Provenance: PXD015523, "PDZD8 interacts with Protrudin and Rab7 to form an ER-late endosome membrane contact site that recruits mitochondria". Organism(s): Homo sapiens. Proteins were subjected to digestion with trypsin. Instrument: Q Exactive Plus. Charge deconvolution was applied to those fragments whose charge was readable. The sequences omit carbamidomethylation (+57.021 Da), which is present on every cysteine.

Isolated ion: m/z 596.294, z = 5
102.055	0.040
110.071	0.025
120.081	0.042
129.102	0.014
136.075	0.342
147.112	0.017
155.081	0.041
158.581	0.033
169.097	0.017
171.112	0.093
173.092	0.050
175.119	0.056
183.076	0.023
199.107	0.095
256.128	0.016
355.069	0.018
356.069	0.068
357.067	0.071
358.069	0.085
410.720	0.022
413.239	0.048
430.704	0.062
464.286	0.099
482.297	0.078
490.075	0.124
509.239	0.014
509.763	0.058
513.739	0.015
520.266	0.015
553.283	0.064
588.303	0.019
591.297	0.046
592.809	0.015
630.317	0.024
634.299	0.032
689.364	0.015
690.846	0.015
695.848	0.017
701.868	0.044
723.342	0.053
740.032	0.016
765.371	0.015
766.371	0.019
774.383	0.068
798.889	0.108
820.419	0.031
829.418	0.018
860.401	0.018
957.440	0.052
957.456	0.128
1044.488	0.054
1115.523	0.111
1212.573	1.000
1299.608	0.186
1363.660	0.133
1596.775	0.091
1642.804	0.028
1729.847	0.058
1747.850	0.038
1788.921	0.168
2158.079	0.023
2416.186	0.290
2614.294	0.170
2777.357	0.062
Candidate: EAYPTPTKDLHQPSLSPASPHSQGFER
Posterior probability: 0.99
Chemical formula: C131H197N37O43
Monoisotopic mass: 2976.4366 Da
Share of listed intensity explained: 69%
Bond coverage: 13 of 26
From protein: Oxysterol-binding protein-related protein 8 (OSBPL8, Q9BZF1)
Measured neutral mass: 2976.434 Da
Marked peaks: 175.119 [y1]; 723.342 [y6]; 860.401 [y7]; 430.704 [y7^2+]; 957.456 [y8]; 1044.488 [y9]; 1115.523 [y10]; 1212.573 [y11]; 1299.608 [y12]; 1596.775 [y15]; 798.889 [y15^2+]; 740.032 [y20^3+]; 2416.186 [y22]; 2614.294 [y24]; 2777.357 [y25]; 513.739 [y9-H2O^2+]; 183.076 [b2-H2O]; 1363.660 [b12-H2O]; 774.383 [b14-H2O^2+]; 1747.850 [b16-H2O]; 102.055 [a1]; 173.092 [a2]; 169.097 [PA internal]; 171.112 [PT-CO internal]; 199.107 [PT internal]; 256.128 [SPA internal]; 110.071 [imm H]; 120.081 [imm F]; 136.075 [imm Y]